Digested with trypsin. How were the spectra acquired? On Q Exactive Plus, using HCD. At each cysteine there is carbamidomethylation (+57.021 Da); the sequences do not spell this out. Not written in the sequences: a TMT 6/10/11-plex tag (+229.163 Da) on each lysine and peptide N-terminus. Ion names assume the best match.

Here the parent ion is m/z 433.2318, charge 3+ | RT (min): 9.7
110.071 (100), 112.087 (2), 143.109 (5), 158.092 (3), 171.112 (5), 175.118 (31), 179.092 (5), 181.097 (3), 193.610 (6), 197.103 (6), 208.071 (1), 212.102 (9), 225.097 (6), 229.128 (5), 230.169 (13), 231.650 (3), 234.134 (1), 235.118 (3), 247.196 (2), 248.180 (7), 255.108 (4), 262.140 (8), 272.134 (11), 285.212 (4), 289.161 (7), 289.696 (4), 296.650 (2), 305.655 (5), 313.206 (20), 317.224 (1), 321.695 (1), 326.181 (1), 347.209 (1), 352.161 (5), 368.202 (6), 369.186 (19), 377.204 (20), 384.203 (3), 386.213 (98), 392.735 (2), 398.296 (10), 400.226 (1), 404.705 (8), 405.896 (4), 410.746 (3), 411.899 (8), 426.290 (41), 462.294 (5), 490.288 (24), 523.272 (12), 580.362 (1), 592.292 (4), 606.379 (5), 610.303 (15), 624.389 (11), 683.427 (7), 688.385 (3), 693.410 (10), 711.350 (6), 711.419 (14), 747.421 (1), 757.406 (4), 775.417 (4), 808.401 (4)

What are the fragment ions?
175.12 [y1 +R]; 289.16 [y2 +N]; 386.21 [y3 +P]; 193.61 [y3^2+]; 523.27 [y4 +H]; 262.14 [y4^2+]; 610.30 [y5 +S]; 305.66 [y5^2+]; 711.35 [y6 +T]; 808.40 [y7 +P]; 404.71 [y7^2+]; 377.20 [b1 +M[Oxidation]]; 490.29 [b2 +L]; 688.39 [b4 +PT]; 775.42 [b5 +S]; 158.09 [y1-NH3]; 272.13 [y2-NH3]; 368.20 [y3-H2O]; 369.19 [y3-NH3]; 592.29 [y5-H2O]; 296.65 [y5-H2O^2+]; 426.29 [b2-CH4SO]; 624.39 [b4-CH4SO]; 711.42 [b5-CH4SO]; 757.41 [b5-H2O]; 462.29 [a2]; 747.42 [a5]; 411.90 [precursor-CH4SO^3+]; 197.10 [internal SH-CO]; 212.10 [internal PN]; 225.10 [internal SH]; 235.12 [internal HP]; 110.07 [imm(H)]; 112.09 [imm(R-NH3)]; 230.17 [intact tag]

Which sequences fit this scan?
  M[Oxidation]LPTSHPNR - 99%

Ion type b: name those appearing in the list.
b1, b2, b4 and b5.